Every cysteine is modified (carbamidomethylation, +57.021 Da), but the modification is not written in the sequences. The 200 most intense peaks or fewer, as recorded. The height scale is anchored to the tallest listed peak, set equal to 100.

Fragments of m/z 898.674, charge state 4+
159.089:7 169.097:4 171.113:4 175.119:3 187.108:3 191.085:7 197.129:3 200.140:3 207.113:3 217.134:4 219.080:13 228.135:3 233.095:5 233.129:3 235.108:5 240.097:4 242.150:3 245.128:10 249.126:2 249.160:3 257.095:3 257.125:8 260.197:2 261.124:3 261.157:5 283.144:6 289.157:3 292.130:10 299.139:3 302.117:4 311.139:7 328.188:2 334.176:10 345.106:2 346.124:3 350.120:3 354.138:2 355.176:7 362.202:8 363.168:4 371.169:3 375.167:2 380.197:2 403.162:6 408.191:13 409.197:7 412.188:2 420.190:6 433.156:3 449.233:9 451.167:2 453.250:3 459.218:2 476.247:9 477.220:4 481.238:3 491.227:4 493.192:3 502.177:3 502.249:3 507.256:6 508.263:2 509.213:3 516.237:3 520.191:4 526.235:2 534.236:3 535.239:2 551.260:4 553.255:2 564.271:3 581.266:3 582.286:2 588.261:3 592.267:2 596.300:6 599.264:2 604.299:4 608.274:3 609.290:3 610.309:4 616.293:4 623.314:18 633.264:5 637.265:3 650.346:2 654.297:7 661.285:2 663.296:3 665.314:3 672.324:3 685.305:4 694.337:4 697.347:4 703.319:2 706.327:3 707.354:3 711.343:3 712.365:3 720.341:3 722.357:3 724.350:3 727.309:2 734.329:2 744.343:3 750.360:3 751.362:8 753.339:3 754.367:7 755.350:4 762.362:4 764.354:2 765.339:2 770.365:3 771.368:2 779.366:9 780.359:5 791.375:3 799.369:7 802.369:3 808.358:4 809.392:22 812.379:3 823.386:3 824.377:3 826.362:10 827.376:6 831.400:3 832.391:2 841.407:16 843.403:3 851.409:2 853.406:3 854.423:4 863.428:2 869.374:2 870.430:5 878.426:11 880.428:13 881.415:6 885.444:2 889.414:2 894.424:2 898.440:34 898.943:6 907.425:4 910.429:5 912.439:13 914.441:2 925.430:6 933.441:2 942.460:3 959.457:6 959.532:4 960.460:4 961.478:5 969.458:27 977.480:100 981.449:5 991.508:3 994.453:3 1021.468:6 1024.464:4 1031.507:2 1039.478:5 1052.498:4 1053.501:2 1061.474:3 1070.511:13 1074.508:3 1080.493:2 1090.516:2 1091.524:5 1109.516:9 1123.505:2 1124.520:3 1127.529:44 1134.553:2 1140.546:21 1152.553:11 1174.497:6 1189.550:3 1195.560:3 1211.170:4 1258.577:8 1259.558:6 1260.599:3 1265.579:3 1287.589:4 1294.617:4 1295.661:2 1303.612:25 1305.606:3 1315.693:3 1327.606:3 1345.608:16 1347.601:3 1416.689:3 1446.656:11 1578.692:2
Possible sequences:
1) VAYFTEDVNLNQQYAYQQIYYPAWFNSQK (firm, 99%)
Formula: C169H231N39O49; Calculated monoisotopic mass: 3590.6783 Da; Share of listed intensity explained: 30%; Backbone bonds with an ion: 18 of 28; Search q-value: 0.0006; Observed mass: 3590.667 Da
Marked peaks: 159.089 imm. W | 171.113 b2 | 334.176 b3 | 346.124 int TED | 355.176 int PAW | 362.202 y3 | 363.168 int QYA | 371.169 int NQQ | 412.188 int YFT | 420.190 int QQY | 453.250 a4 | 459.218 y4-17 | 476.247 y4 | 481.238 b4 | 491.227 int QQYA | 493.192 int FTED | 582.286 b5 | 623.314 y5 | 703.319 int PAWFNS | 711.343 b6 | 791.375 y6-18 | 808.358 b7-18 | 809.392 y6 | 826.362 b7 | 880.428 y7 | 894.424 parent-17^4+ | 907.425 b8-18 | 925.430 b8 | 977.480 y8 | 1021.468 b9-18 | 1039.478 b9 | 1090.516 y17-18^2+ | 1134.553 b10-18 | 1140.546 y9 | 1152.553 b10 | 1303.612 y10 | 1416.689 y11

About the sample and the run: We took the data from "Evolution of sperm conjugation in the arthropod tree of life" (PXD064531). Sample details: organism: Cuerna striata; material: spermatostyles (pooled from several males); extract: SDS-PAGE gel slice, in-gel tryptic digest; fraction: gel slice 3. The enzyme used for digestion was trypsin. The measurements were made on Orbitrap Fusion Lumos.